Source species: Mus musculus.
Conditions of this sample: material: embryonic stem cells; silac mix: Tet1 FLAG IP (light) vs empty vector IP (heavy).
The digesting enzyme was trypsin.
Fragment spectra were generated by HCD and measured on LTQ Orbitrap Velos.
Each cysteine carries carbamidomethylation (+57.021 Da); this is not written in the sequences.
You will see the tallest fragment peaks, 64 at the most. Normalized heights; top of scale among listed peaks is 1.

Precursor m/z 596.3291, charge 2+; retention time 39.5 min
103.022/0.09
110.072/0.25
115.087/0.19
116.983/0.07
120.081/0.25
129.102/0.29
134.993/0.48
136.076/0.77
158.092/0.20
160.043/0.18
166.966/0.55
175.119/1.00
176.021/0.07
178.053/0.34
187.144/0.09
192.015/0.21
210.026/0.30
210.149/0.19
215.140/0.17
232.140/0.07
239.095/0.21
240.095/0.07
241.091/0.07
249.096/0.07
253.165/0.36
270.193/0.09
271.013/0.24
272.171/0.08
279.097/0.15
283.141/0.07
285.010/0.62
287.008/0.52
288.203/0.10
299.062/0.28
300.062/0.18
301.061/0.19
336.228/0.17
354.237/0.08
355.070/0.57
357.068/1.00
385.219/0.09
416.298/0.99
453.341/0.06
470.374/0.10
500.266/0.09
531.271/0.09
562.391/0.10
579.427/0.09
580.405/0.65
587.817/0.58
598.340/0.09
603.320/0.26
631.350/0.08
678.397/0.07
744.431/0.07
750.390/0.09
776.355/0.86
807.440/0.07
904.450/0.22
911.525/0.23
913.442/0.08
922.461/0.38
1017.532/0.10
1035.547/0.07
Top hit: IRDEFDKLR (0.99)
Chemical formula: C52H86N16O16; Calculated mass: 1190.6408 Da; Cleavages seen: 6 of 8; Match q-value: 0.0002; Protein's organism: Mus musculus; Observed mass: 1190.644 Da; Order not fixed by the main ion series: I1-R2, F5-D6
What each peak is:
120.081 imm F
158.092 y1-17
175.119 y1
253.165 b2-17
270.193 b2
288.203 y2
385.219 b3
416.298 y3
500.266 b8-18(2+)
531.271 y8-17(2+)
587.817 precursor-17(2+)
678.397 y5
776.355 b6
807.440 y6
904.450 b7
922.461 y7
1017.532 b8